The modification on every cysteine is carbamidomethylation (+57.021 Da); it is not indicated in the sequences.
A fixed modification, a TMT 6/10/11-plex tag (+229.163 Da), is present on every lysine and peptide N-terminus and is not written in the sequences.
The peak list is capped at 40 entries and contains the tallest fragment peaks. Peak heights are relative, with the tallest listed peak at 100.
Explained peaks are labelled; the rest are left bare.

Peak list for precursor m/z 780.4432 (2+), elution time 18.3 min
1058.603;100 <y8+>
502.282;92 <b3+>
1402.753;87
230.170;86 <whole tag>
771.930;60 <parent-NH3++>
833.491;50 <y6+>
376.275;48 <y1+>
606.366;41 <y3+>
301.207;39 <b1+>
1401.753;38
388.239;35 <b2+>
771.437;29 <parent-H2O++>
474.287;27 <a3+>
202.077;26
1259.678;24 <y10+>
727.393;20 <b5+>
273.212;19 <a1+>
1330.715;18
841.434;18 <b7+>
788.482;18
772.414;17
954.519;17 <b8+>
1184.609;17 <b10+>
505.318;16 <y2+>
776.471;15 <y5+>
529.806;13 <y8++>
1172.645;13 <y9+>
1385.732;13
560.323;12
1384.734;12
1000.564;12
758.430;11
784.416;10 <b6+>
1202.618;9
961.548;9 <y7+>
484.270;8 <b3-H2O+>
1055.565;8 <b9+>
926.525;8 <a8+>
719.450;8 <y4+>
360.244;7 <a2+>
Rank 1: ASNPQGGITEK (confident, 99%)
Theoretical neutral mass: 1558.8721 Da | Mass error: -0.1 ppm | Backbone bonds with an ion: 10 of 10 | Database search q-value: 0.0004 | Termini: one end was not made by the enzyme | Stretches of unproven order: none

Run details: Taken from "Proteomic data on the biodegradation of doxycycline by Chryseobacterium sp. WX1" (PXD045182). Taxon: Chryseobacterium sp. P567. The peptides result from digestion with trypsin. Run on Orbitrap Exploris 480, fragmented with HCD.